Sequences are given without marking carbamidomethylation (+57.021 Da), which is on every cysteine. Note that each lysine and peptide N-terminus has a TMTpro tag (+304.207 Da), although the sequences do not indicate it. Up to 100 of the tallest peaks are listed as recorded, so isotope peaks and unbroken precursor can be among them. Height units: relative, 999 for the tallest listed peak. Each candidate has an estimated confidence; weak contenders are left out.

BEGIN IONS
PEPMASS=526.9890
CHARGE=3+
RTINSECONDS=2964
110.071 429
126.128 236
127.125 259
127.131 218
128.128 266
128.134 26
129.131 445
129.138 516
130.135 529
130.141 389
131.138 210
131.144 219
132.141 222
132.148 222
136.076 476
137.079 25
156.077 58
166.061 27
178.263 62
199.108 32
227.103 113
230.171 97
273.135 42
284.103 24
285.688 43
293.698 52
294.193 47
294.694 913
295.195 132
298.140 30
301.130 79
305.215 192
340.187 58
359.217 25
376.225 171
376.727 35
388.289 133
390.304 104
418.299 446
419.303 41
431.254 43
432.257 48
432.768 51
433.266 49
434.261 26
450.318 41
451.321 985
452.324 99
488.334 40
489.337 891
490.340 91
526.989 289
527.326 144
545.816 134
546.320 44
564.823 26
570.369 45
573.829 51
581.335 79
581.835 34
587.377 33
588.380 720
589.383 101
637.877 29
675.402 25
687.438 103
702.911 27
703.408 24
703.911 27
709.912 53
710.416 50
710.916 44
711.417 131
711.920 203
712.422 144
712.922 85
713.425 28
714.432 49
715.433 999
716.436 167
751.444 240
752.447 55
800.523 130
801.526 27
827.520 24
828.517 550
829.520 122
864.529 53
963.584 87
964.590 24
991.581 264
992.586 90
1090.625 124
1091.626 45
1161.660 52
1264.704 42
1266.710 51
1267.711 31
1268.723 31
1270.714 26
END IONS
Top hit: IAPELYHK
Probability: 99%
Formula: C62[13C]14H121N13[15N]4O18; Calculated monoisotopic mass: 1577.9427 Da; Cleavages seen: 6 of 7; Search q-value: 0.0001; From protein: Lysine--tRNA ligase (Kars1, Q99MN1); Species: Mus musculus; Precursor neutral mass: 1577.945 Da
Identified fragments: 110.07 is imm(H), 126.13 is tag reporter, 127.13 is tag reporter, 127.13 is tag reporter, 128.13 is tag reporter, 128.13 is tag reporter, 129.13 is tag reporter, 129.14 is tag reporter, 130.14 is tag reporter, 130.14 is tag reporter, 131.14 is tag reporter, 131.14 is tag reporter, 132.14 is tag reporter, 132.15 is tag reporter, 136.08 is imm(Y), 137.08 is imm(Y) iso1, 199.11 is int(PE-CO), 227.10 is int(PE), 273.14 is int(YH-CO), 294.69 is y2²⁺, 295.20 is y2²⁺ iso1, 298.14 is int(APE), 301.13 is int(YH), 305.22 is cleaved tag, 340.19 is int(PEL), 376.23 is y3²⁺, 376.73 is y3²⁺ iso1, 390.30 is a1, 418.30 is b1, 419.30 is b1 iso1, 432.77 is y4²⁺, 433.27 is y4²⁺ iso1, 451.32 is y1, 452.32 is y1 iso1, 489.34 is b2, 490.34 is b2 iso1, 526.99 is precursor³⁺, 527.33 is precursor³⁺ iso1, 545.82 is y6²⁺, 546.32 is y6²⁺ iso1, 564.82 is b7²⁺, 570.37 is y2-H2O, 581.34 is y7²⁺, 581.84 is y7²⁺ iso1, 588.38 is y2, 589.38 is y2 iso1, 687.44 is a4, 715.43 is b4, 716.44 is b4 iso1, 751.44 is y3, 752.45 is y3 iso1, 800.52 is a5, 801.53 is a5 iso1, 828.52 is b5, 829.52 is b5 iso1, 864.53 is y4, 963.58 is a6, 964.59 is a6 iso1, 991.58 is b6, 992.59 is b6 iso1, 1090.63 is y6, 1091.63 is y6 iso1, 1161.66 is y7

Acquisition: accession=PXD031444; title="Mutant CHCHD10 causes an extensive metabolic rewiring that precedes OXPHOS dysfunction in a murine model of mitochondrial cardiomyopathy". The material is from Mus musculus. The sample: material: heart. For digestion, trypsin was used. Mass spectrometer Orbitrap Fusion Lumos, fragmentation HCD.